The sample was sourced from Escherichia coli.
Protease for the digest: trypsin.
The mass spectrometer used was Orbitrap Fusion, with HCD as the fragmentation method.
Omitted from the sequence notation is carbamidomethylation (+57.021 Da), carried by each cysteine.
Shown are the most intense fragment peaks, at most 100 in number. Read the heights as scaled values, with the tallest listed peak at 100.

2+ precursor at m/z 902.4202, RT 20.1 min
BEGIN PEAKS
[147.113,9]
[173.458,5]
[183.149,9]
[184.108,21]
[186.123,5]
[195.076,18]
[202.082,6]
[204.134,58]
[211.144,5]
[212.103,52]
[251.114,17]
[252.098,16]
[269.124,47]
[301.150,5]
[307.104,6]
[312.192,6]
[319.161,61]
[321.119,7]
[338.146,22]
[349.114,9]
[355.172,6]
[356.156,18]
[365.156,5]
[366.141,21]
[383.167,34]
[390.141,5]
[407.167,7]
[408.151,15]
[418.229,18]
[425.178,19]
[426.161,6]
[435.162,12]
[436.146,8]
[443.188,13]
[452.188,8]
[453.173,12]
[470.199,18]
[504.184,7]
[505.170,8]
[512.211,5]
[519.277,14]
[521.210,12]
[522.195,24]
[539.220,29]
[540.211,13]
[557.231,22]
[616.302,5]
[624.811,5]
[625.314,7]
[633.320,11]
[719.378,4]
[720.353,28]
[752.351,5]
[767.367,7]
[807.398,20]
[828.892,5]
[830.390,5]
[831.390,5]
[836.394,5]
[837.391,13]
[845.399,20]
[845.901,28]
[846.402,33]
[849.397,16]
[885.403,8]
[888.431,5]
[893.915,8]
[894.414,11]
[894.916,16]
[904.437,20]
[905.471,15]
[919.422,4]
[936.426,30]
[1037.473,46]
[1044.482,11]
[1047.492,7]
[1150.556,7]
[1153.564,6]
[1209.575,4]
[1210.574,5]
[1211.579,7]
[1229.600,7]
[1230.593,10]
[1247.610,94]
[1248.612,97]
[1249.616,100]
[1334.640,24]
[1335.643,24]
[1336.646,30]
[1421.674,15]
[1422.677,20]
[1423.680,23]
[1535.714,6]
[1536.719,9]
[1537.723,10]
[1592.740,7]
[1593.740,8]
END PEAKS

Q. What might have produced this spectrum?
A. NPGNSSPITSESNTVDGK - 0.99

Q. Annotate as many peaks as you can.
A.
m/z 147.11: y1
m/z 204.13: y2
m/z 319.16: y3
m/z 418.23: y4
m/z 519.28: y5
m/z 633.32: y6
m/z 720.35: y7
m/z 849.40: y8
m/z 936.43: y9
m/z 1037.47: y10
m/z 1150.56: y11
m/z 1247.61: y12
m/z 1334.64: y13
m/z 1421.67: y14
m/z 1535.71: y15
m/z 1592.74: y16
m/z 845.40: y17^2+
m/z 212.10: b2
m/z 269.12: b3
m/z 383.17: b4
m/z 470.20: b5
m/z 557.23: b6
m/z 767.37: b8
m/z 186.12: y2-H2O
m/z 301.15: y3-H2O
m/z 831.39: y8-H2O
m/z 1229.60: y12-H2O
m/z 1230.59: y12-NH3
m/z 836.39: y17-H2O^2+
m/z 195.08: b2-NH3
m/z 251.11: b3-H2O
m/z 252.10: b3-NH3
m/z 365.16: b4-H2O
m/z 366.14: b4-NH3
m/z 452.19: b5-H2O
m/z 453.17: b5-NH3
m/z 539.22: b6-H2O
m/z 184.11: a2
m/z 355.17: a4
m/z 893.92: p-NH3^2+
m/z 183.15: int. PI-CO
m/z 202.08: int. NS
m/z 211.14: int. PI
m/z 312.19: int. PIT
m/z 356.16: int. PGNS
m/z 443.19: int. PGNSS
m/z 845.90: y17^2+ M+1
m/z 846.40: y17^2+ M+2
m/z 894.41: p-NH3^2+ M+1
m/z 894.92: p-NH3^2+ M+2
m/z 1248.61: y12 M+1
m/z 1249.62: y12 M+2
m/z 1335.64: y13 M+1
m/z 1336.65: y13 M+2
m/z 1422.68: y14 M+1
m/z 1423.68: y14 M+2
m/z 1536.72: y15 M+1
m/z 1537.72: y15 M+2
m/z 1593.74: y16 M+1

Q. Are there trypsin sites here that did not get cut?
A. No missed sites.